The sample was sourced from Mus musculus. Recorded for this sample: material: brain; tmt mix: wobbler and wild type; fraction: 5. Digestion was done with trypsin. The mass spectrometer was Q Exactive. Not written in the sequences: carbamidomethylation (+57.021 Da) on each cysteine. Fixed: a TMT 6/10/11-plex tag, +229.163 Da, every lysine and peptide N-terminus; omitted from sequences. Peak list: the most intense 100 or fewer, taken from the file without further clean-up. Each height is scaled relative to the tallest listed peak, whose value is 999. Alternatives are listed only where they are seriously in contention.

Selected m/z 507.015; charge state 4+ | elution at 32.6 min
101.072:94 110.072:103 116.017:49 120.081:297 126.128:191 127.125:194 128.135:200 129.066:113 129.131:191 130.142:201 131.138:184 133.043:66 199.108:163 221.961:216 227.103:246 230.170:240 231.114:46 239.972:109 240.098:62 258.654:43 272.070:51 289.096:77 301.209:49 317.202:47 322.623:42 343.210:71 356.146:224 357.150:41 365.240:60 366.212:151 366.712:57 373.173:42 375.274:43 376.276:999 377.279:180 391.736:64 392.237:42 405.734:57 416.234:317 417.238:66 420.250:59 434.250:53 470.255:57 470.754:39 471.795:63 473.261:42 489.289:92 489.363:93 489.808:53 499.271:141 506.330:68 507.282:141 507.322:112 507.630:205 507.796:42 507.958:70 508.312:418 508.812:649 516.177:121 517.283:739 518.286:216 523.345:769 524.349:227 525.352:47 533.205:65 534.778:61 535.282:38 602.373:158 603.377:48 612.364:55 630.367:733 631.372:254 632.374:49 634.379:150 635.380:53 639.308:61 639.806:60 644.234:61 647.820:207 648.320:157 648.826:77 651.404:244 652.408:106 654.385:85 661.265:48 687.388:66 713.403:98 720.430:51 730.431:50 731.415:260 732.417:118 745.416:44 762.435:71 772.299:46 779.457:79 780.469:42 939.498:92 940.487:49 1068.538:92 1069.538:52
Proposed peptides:
1. ADTLTPEECQQFK | 0.99
Mods: only the fixed ones
Chemical formula: C82[13C]8H143N19[15N]2O29S
Theoretical neutral mass: 2024.0290 Da
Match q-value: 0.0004
Protein's organism: Mus musculus
Precursor neutral mass: 2024.031 Da
Peak annotations: 376.28 = y1; 523.35 = y2; 517.28 = b3; 630.37 = b4; 416.23 = b2; 120.08 = imm(F); 731.42 = b5; 631.37 = b4 isotope; 227.10 = internal PE; 651.40 = y3; 230.17 = whole tag; 524.35 = y2 isotope; 356.15 = internal PEE; 518.29 = b3 isotope; 647.82 = y8^2; 130.14 = tag reporter; 128.14 = tag reporter; 127.13 = tag reporter; 126.13 = tag reporter; 129.13 = tag reporter; 131.14 = tag reporter; 377.28 = y1 isotope; 199.11 = internal TP; 602.37 = a4; 648.32 = y8^2 isotope; 634.38 = y3-17; 499.27 = b3-18; 516.18 = internal PEEC; 732.42 = b5 isotope; 652.41 = y3 isotope; 713.40 = b5-18; 101.07 = imm(Q); 939.50 = y5; 1068.54 = y6; 489.29 = a3; 779.46 = y4; 289.10 = internal CQ; 648.83 = y8^2 2nd isotope; 762.44 = y4-17; 133.04 = imm(C(cam)); 417.24 = b2 isotope; 534.78 = y6^2; 639.31 = y8-17^2; 644.23 = internal PEECQ; 639.81 = y8-17^2 isotope; 470.26 = y5^2; 635.38 = y3-17 isotope; 1069.54 = y6 isotope; 301.21 = b1; 632.37 = b4 2nd isotope; 603.38 = a4 isotope; 525.35 = y2 2nd isotope; 772.30 = internal PEECQQ; 357.15 = internal PEE isotope; 470.75 = y5^2 isotope; 535.28 = y6^2 isotope